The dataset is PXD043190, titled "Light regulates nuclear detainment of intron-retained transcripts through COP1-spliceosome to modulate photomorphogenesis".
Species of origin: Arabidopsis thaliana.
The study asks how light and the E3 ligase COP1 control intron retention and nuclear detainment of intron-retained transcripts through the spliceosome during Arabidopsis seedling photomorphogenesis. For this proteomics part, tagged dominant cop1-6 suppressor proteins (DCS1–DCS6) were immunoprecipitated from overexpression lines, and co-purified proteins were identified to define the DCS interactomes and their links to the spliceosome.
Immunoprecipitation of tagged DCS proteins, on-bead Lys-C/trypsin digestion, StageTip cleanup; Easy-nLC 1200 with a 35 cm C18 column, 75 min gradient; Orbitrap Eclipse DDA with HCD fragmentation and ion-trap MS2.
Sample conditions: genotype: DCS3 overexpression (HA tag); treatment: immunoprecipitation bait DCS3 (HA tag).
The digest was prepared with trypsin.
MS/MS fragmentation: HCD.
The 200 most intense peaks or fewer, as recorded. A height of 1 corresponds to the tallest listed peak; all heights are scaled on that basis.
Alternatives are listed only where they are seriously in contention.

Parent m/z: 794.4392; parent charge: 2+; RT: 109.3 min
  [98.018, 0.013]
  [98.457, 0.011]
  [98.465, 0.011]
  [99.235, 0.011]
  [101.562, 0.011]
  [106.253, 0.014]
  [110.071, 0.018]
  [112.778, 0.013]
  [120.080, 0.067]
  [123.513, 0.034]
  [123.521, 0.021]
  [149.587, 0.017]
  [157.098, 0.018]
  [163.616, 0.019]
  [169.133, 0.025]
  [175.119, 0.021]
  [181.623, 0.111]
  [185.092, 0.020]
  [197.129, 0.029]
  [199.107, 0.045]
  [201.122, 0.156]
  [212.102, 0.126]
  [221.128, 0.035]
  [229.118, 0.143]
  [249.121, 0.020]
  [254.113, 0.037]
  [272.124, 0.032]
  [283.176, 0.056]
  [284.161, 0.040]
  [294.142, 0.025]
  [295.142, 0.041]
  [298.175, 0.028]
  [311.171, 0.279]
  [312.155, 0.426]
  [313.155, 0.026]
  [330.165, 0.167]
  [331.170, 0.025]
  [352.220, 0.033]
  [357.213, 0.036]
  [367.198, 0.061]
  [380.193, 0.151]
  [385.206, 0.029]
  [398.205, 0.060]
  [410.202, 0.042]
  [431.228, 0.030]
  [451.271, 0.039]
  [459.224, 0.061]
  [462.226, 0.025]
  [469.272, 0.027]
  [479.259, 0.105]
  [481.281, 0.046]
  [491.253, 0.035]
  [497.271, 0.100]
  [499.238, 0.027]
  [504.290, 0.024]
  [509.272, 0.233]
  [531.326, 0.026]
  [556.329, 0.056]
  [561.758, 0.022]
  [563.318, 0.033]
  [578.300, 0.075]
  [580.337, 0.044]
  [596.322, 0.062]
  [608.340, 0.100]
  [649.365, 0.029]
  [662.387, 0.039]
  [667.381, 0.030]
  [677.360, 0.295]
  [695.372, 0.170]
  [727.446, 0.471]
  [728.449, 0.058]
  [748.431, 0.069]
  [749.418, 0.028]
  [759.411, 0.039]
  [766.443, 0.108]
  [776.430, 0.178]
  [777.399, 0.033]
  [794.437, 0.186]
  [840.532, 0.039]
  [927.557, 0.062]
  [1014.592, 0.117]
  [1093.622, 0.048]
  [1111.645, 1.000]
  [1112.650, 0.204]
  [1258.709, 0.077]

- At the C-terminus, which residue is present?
  Arginine, written R.

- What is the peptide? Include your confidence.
  DLTFPSSIPVSLVGR, probability 99%

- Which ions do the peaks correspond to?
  [(120.080, "Imm-F"), (157.098, "VG internal"), (169.133, "PV-CO internal"), (175.119, "y_1"), (185.092, "PS internal"), (197.129, "PV internal"), (201.122, "a_2"), (221.128, "TF-CO internal"), (229.118, "b_2"), (249.121, "TF internal"), (254.113, "PSS-H2O internal"), (272.124, "PSS internal"), (284.161, "PVS internal"), (298.175, "SIP internal"), (312.155, "b_3-H2O"), (330.165, "b_3"), (331.170, "b_3 M+1"), (357.213, "SLVG internal"), (385.206, "PSSI internal"), (459.224, "b_4-H2O"), (531.326, "y_5"), (556.329, "y_11++"), (727.446, "y_7"), (728.449, "y_7 M+1"), (794.437, "precursor++"), (840.532, "y_8"), (927.557, "y_9"), (1014.592, "y_10"), (1111.645, "y_11"), (1112.650, "y_11 M+1"), (1258.709, "y_12")]

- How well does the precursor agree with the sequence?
  The error is -1.9 ppm, given a calculated m/z of 794.4407.